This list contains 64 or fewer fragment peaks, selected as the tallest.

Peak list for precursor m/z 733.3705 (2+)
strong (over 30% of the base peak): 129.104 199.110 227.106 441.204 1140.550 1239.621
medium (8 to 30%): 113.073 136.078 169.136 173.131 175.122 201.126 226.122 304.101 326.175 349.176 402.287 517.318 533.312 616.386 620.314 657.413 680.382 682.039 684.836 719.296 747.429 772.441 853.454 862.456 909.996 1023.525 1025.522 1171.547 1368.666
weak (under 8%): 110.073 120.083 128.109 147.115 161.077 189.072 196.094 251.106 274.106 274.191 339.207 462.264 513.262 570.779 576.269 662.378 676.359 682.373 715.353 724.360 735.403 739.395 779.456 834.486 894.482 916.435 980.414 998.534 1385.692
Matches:
  PEVDYDMVDKVR | 90%
Bonds covered: 11 of 11; From protein: Large ribosomal subunit protein uL5 (rplE, A0A2R7ZU81); Measured neutral mass: 1464.726 Da; Cleavage: one end was not made by the enzyme; Order taken from the database: none
Interpreted peaks: y1 = 175.122, y2 = 274.191, y3 = 402.287, y4 = 517.318, y5 = 616.386, y6 = 747.429, y7 = 862.456, y8 = 1025.522, y8 2+ = 513.262, y9 = 1140.550, y9 2+ = 570.779, y10 = 1239.621, y10 2+ = 620.314, y11 = 1368.666, y11 2+ = 684.836, b2 = 227.106, b3 = 326.175, b4 = 441.204, b6 = 719.296, a2 = 199.110, precursor-H2O 2+ = 724.360, Imm-Y = 136.078

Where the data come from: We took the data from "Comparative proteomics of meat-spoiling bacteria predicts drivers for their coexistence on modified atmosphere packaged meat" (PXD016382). Conditions of this sample: material: bacterial cells; medium: meat simulation medium; time: exponential growth phase. The digestion used trypsin. These are HCD spectra acquired on Q Exactive HF-X.